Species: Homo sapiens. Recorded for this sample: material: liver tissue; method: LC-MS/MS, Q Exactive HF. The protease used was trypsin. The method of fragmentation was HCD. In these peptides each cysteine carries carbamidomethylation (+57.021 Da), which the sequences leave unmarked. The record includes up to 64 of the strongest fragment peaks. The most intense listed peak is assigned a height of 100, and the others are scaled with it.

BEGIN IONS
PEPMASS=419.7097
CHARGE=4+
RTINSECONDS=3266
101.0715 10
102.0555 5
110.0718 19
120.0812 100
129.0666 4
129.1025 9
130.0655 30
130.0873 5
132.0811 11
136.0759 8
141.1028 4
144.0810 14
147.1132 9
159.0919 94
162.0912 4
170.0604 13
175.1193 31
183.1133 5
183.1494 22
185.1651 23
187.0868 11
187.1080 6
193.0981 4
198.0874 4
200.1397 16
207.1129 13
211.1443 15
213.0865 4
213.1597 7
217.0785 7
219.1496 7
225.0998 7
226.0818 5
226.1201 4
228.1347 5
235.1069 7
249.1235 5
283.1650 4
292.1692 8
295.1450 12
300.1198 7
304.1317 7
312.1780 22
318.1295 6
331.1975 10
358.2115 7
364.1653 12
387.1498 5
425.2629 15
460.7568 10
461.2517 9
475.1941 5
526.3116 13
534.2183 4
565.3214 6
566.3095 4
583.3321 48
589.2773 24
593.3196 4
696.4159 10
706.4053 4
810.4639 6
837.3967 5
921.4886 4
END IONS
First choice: FSSETWQNLGTLHR (99%)
Chemical formula: C74H110N22O23 | Precursor error: -1.0 ppm | Explained intensity: 59% | Bond coverage: 8 of 13 | Species: Homo sapiens
Matched peaks: imm Q = 101.0715, imm E = 102.0555, imm H = 110.0718, imm F = 120.0812, imm W = 159.0919, y1 = 175.1193, internal-NL-CO = 200.1397, a2 = 207.1129, internal-NL = 228.1347, b2 = 235.1069, y5-H2O^2+ = 283.1650, y5^2+ = 292.1692, internal-SET-H2O = 300.1198, b3-H2O = 304.1317, y2 = 312.1780, internal-SET = 318.1295, y3 = 425.2629, y8-H2O^2+ = 460.7568, y8-NH3^2+ = 461.2517, y4 = 526.3116, b5-H2O = 534.2183, y5-H2O = 565.3214, y5-NH3 = 566.3095, y5 = 583.3321, y6 = 696.4159, y7 = 810.4639, y8-NH3 = 921.4886